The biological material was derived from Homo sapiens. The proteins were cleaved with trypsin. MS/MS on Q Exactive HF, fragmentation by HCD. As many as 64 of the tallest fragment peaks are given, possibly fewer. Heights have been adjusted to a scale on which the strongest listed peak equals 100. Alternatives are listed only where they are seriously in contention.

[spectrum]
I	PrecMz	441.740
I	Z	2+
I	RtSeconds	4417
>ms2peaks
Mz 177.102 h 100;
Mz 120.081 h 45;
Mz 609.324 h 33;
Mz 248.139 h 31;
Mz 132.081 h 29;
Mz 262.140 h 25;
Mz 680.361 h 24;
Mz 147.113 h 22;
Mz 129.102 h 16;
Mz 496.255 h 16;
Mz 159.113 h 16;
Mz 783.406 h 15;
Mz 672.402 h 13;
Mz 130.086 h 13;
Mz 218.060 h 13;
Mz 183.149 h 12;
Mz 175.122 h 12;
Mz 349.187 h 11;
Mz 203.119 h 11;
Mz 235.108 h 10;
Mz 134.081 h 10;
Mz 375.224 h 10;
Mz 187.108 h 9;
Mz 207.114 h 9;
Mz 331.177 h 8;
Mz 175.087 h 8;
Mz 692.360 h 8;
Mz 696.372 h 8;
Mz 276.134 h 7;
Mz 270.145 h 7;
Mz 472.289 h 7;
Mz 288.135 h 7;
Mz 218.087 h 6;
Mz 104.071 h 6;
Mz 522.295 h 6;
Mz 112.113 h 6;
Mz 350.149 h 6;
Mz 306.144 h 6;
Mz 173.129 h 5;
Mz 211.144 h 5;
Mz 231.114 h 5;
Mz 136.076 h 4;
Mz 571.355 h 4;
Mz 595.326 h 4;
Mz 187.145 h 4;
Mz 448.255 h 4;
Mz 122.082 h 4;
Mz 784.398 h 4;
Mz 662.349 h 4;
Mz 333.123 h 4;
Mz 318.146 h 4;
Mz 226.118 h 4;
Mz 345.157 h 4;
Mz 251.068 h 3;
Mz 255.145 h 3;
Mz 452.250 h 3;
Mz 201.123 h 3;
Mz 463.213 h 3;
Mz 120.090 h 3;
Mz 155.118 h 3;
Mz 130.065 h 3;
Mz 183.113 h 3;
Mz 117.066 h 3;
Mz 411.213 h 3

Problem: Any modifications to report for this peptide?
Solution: Yes (oxidation on W6).

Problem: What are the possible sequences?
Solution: VSTVFW[Oxidation]K
ID confidence: high, 90%
Alternatives: n/a

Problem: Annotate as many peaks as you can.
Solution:
ion	m/z
immonium F	120.08
y1-H2O	129.10
y1-NH3	130.09
y1	147.11
a2	159.11
b2	187.11
b3-H2O	270.15
y2-H2O	331.18
y2	349.19
y3	496.26
y4	595.33
y5	696.37
y6	783.41

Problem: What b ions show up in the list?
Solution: b2.

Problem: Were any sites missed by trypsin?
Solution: Zero.

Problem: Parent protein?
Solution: Eukaryotic translation initiation factor 3 subunit A (EIF3A, Q14152), residues 279 to 285.

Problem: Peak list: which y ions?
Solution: y1, y2, y3, y4, y5 and y6.